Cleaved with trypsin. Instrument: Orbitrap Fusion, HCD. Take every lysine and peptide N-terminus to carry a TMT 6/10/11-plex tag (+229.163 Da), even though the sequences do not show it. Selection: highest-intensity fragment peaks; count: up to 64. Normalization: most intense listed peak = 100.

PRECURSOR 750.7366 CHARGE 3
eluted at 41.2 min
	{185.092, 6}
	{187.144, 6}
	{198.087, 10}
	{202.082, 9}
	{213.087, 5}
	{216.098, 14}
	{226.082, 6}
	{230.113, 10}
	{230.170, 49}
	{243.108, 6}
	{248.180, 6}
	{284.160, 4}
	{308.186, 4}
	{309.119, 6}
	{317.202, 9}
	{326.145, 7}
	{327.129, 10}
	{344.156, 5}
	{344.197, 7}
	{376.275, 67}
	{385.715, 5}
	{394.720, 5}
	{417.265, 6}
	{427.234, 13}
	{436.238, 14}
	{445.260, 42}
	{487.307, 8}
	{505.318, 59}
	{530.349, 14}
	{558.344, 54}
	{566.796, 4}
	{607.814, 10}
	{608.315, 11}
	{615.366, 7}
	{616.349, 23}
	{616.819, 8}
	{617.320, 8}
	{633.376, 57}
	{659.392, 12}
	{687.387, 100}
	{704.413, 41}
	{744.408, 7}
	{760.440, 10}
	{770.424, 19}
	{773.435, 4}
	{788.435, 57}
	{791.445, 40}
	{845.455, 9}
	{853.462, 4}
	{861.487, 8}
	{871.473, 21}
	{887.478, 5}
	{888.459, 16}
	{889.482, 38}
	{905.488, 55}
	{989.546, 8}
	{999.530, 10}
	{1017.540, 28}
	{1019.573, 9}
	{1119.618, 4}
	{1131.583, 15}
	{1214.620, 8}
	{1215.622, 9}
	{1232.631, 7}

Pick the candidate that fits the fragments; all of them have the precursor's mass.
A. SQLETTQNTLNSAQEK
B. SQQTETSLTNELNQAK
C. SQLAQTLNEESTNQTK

Which one? A, SQLETTQNTLNSAQEK. Matched b and y ions per candidate: 16 for A, 3 for B and 4 for C.

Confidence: 0.99
Matched peaks:
687.387  b(4)
376.275  y(1)
505.318  y(2)
633.376  y(3)
788.435  b(5)
905.488  y(6)
558.344  b(3)
230.170  whole tag
445.260  b(2)
704.413  y(4)
791.445  y(5)
889.482  b(6)
1017.540  b(7)
616.349  y(3)-17
871.473  b(6)-18
770.424  b(5)-18
888.459  y(6)-17
1131.583  b(8)
216.098  int NT
530.349  a(3)
659.392  a(4)
230.113  int TQ
999.530  b(7)-18
760.440  a(5)
198.087  int NT-18
317.202  b(1)
202.082  int NS
1215.622  b(9)-18 isotope
1214.620  b(9)-18
861.487  a(6)
487.307  y(2)-18
989.546  a(7)
326.145  int TQN-18
344.197  y(4)-17^2
1232.631  b(9)
615.366  y(3)-18
243.108  int QN
417.265  a(2)
344.156  int TQN
887.478  y(6)-18
773.435  y(5)-18
308.186  y(3)-18^2
1119.618  y(8)